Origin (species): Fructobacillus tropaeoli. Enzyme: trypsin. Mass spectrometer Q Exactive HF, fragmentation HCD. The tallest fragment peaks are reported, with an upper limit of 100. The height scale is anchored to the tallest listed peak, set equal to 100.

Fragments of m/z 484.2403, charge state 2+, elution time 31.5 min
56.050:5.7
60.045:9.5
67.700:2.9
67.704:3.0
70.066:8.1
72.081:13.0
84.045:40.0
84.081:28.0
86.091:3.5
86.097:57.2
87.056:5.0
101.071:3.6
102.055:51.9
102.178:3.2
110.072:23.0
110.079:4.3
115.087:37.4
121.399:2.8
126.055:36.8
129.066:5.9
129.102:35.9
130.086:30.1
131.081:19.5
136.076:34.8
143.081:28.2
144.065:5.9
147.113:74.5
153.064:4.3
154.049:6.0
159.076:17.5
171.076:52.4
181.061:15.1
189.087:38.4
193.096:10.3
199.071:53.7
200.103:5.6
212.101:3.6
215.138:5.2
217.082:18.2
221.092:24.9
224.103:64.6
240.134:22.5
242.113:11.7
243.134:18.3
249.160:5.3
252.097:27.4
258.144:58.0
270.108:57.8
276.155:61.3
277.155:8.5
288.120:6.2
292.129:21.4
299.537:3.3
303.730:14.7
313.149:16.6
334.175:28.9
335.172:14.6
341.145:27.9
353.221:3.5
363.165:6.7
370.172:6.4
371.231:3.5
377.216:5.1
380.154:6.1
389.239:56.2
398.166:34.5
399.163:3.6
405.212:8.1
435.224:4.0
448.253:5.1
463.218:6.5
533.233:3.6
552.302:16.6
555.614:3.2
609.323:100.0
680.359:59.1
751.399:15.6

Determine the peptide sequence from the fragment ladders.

Charge 2+ and m/z 484.2403 put the neutral mass of the precursor at 966.466 Da.

Series: y; read from: C-terminus; start: water plus a proton (19.018):
y1 147.113: +128.095 = K
y2 276.155: +129.042 = E
y3 389.239: +113.084 = L/I
y4 552.302: +163.063 = Y
y5 609.323: +57.021 = G
y6 680.359: +71.036 = A
y7 751.399: +71.040 = A
Subtracting the last y ion from MH+: 216.07 = a gap that could be C + L/I, or D + T, or E + S

We read the b series from the N-terminus, starting from a proton (1.007):
b2 217.082: +216.075 = a gap that could be C + L/I, or D + T, or E + S
b3 288.120: +71.038 = A

Putting the steps together: (216.075 Da)AAGYLEK. This is not a full sequence. Any L could be I.

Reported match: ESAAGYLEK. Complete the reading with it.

216.075 = ES (calculated 216.075)
Peptide mass: 966.466 Da (calculated).

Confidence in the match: 99%
Peak identities: immonium S 60.045; immonium E-H2O 84.045; immonium K-NH3 84.081; immonium L/I 86.097; AG-CO internal 101.071; a1 102.055; AA-CO internal 115.087; AG internal 129.066; y1-H2O 129.102; y1-NH3 130.086; SA-CO internal 131.081; immonium Y 136.076; AA internal 143.081; y1 147.113; SA internal 159.076; a2 189.087; GY-CO internal 193.096; b2-H2O 199.071; AAG internal 200.103; LE-CO internal 215.138; b2 217.082; GY internal 221.092; LE internal 243.134; YL-CO internal 249.160; y2-H2O 258.144; b3-H2O 270.108; y2 276.155; YL internal 277.155; b3 288.120; AGY internal 292.129; GYL internal 334.175; b4-H2O 341.145; AAGY internal 363.165; y3-H2O 371.231; y3 389.239; b5-H2O 398.166; AGYL internal 405.212; GYLE internal 463.218; y4 552.302; y5 609.323; y6 680.359; y7 751.399